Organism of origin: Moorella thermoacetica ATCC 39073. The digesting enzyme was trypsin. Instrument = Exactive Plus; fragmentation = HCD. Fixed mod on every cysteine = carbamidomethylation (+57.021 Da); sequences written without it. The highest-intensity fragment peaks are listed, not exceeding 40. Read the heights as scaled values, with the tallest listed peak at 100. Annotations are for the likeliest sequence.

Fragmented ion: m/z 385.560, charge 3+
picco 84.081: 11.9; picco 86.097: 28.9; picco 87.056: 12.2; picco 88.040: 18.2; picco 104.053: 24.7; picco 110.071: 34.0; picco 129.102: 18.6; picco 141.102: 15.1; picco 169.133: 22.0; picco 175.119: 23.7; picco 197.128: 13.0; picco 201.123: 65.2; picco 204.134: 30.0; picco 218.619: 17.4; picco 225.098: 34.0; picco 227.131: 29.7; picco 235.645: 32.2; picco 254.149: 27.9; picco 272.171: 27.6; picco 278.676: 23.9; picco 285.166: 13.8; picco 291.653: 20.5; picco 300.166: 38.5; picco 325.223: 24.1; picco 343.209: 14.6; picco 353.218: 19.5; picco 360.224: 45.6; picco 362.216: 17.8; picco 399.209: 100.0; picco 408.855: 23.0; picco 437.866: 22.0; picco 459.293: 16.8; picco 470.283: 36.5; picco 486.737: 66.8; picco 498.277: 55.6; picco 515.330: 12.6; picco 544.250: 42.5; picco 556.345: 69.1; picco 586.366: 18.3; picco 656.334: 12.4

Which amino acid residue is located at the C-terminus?
Lysine, symbol K.

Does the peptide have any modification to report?
No reportable modification.

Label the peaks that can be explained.
* 204.134 = y2+
* 360.224 = y4+
* 459.293 = y5+
* 556.345 = y6+
* 278.676 = y6++
* 285.166 = b2+
* 399.209 = b3+
* 498.277 = b4+
* 300.166 = b5++
* 129.102 = y1-H2O+
* 291.653 = b5-NH3++
* 470.283 = a4+
* 254.149 = int PVG
* 353.218 = int PVGV
* 84.081 = immonium K-NH3
* 87.056 = immonium N

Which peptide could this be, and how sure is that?
RQNVTPVGVGK
Confidence in the match: 99%

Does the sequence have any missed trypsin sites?
The enzyme failed to cut after R1, giving a count of 1.

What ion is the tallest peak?
m/z 399.209 is b3+: the first 3 residues (RQN), charge 1+.

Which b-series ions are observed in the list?
b2, b3, b4 and b5.